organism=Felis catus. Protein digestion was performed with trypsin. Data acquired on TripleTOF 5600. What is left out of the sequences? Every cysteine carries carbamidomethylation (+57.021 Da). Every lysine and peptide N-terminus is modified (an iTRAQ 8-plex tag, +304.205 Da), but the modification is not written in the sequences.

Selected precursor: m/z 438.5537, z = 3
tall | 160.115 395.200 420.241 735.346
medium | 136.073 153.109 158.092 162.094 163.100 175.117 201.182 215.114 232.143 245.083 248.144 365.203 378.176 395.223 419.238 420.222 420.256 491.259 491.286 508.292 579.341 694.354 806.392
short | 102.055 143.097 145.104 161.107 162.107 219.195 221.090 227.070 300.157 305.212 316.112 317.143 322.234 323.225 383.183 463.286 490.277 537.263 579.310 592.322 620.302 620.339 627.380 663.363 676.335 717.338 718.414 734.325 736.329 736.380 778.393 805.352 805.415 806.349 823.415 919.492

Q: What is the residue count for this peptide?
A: Residues: 9.

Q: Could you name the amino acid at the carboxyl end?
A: R (arginine).

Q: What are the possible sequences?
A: DAEDAIYGR
Estimated confidence: 0.99

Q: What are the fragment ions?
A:
  102.055 imm E
  136.073 imm Y
  158.092 y1-NH3
  175.117 y1
  215.114 y2-NH3
  232.143 y2
  300.157 DAI internal
  305.212 cleaved tag
  316.112 AED internal
  378.176 y3-NH3
  395.200 y3
  420.241 b1
  463.286 a2
  490.277 y4-H2O
  491.259 y4-NH3
  491.286 b2
  508.292 y4
  592.322 a3
  676.335 y6-H2O
  694.354 y6
  717.338 b4-H2O
  735.346 b4
  778.393 a5
  806.392 b5